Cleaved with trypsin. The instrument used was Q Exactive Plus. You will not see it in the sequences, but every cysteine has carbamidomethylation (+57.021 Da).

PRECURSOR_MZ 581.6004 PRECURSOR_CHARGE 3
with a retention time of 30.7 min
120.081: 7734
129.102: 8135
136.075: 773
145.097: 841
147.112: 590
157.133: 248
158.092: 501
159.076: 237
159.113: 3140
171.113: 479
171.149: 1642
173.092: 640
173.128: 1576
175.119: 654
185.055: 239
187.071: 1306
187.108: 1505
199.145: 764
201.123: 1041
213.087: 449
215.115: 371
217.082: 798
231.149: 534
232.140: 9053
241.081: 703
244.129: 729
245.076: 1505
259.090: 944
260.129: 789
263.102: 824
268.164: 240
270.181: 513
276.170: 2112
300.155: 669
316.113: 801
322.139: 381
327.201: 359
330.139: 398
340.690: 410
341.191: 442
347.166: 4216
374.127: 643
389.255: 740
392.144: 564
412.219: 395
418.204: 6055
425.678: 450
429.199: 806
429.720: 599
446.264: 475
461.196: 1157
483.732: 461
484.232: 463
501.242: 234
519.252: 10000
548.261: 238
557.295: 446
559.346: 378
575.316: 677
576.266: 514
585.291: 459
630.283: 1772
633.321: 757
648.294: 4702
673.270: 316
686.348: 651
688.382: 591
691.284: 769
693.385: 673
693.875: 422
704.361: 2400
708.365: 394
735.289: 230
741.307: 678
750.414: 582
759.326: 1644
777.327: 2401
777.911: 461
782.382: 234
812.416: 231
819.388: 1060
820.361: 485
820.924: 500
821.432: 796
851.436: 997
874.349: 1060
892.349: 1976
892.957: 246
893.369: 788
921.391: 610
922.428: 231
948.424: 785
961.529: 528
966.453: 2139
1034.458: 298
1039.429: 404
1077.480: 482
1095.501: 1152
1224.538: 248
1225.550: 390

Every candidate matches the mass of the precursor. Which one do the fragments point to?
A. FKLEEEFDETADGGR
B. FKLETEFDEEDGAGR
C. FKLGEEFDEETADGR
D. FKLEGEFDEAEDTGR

Result: C, FKLGEEFDEETADGR.

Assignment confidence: 98%
Peak assignments: 175.119 y(1)+; 232.140 y(2)+; 347.166 y(3)+; 418.204 y(4)+; 519.252 y(5)+; 260.129 y(5)++; 648.294 y(6)+; 1039.429 y(9)+; 276.170 b(2)+; 389.255 b(3)+; 575.316 b(5)+; 704.361 b(6)+; 851.436 b(7)+; 966.453 b(8)+; 483.732 b(8)++; 1095.501 b(9)+; 1224.538 b(10)+; 158.092 y(1)-NH3+; 215.115 y(2)-NH3+; 330.139 y(3)-NH3+; 501.242 y(5)-H2O+; 630.283 y(6)-H2O+; 759.326 y(7)-H2O+; 874.349 y(8)-H2O+; 686.348 b(6)-H2O+; 1077.480 b(9)-H2O+; 145.097 internal-TA-CO; 159.076 internal-GE-CO; 171.113 internal-LG; 173.092 internal-TA; 187.071 internal-GE; 217.082 internal-DE-CO; 241.081 internal-EE-H2O; 245.076 internal-DE; 259.090 internal-EE; 263.102 internal-FD; 300.155 internal-LGE; 316.113 internal-GEE; 392.144 internal-EFD; 429.199 internal-LGEE; 120.081 Imm-F; 484.232 b(8)++ 13C